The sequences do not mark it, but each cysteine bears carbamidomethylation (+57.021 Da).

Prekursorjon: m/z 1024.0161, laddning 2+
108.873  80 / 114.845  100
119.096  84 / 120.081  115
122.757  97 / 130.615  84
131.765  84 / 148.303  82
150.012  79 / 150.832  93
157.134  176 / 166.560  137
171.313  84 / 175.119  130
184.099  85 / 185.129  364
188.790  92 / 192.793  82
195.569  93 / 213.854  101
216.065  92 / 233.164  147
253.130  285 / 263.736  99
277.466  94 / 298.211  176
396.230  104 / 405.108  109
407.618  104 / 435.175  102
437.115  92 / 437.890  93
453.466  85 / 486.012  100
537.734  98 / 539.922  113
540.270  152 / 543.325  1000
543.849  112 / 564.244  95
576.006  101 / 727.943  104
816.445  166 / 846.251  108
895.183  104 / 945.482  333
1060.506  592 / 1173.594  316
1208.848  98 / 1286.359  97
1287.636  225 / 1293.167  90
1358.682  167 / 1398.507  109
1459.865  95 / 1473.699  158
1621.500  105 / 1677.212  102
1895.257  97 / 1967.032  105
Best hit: AIIFEDANLDECIPATVR
Conf.: 99%
Competing matches: nothing close
Mods: only the fixed ones
Monoisotopic mass: 2046.0092 Da
Precursor error: +4.1 ppm
Protein's organism: Homo sapiens
Measured neutral mass: 2046.018 Da
Interpreted peaks:
108.873  80 ? / 114.845  100 ?
119.096  84 ? / 120.081  115 F immonium
122.757  97 ? / 130.615  84 ?
131.765  84 ? / 148.303  82 ?
150.012  79 ? / 150.832  93 ?
157.134  176 a2 / 166.560  137 ?
171.313  84 ? / 175.119  130 y1
184.099  85 ? / 185.129  364 b2
188.790  92 ? / 192.793  82 ?
195.569  93 ? / 213.854  101 ?
216.065  92 ? / 233.164  147 ?
253.130  285 ? / 263.736  99 ?
277.466  94 ? / 298.211  176 b3
396.230  104 ? / 405.108  109 int DEC
407.618  104 ? / 435.175  102 ?
437.115  92 ? / 437.890  93 ?
453.466  85 ? / 486.012  100 ?
537.734  98 ? / 539.922  113 ?
540.270  152 ? / 543.325  1000 y5
543.849  112 ? / 564.244  95 ?
576.006  101 ? / 727.943  104 ?
816.445  166 y7 / 846.251  108 ?
895.183  104 ? / 945.482  333 y8
1060.506  592 y9 / 1173.594  316 y10
1208.848  98 ? / 1286.359  97 ?
1287.636  225 y11 / 1293.167  90 ?
1358.682  167 y12 / 1398.507  109 ?
1459.865  95 ? / 1473.699  158 y13
1621.500  105 ? / 1677.212  102 ?
1895.257  97 ? / 1967.032  105 ?

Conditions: The sample material stems from Homo sapiens. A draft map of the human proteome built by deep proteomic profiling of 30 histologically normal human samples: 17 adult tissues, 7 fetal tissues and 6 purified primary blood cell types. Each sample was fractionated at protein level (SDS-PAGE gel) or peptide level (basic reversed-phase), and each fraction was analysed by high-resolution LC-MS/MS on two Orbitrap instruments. Conditions of this sample: clinical group: histologically normal; time: adult; material: kidney; extract: basic reversed-phase peptide fractionation; method: basic reversed-phase fractionation, LTQ Orbitrap Velos; fraction: 12. Dissociation method: HCD.